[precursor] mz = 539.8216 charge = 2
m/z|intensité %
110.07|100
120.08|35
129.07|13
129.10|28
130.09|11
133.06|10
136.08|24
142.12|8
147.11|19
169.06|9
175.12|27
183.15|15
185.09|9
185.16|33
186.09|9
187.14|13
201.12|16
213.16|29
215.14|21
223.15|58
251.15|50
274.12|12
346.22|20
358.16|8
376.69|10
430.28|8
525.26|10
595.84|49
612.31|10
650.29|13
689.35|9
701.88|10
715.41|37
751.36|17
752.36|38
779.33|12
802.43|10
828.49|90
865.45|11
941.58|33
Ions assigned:
175.12	y1
430.28	y4
715.41	y7
828.49	y8
941.58	y9
251.15	b2
346.22	b3-H2O
223.15	a2
110.07	imm H
Candidate: HLLGVEAALR (prob. 99%)
PTMs: none; Monoisotopic mass: 1077.6295 Da; Precursor mass error: -0.8 ppm; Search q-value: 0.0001; Protein match: Ras GTPase-activating protein 4 (Rasa4, Q6PFQ7); Organism: Mus musculus; Neutral mass: 1077.629 Da; Residues whose order the peaks leave open: G4-E6, A7-L9

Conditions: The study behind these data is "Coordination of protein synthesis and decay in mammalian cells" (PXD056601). Species: Mus musculus. Proteins were proteolysed with trypsin. Data were collected with HCD fragmentation on Orbitrap Exploris 480.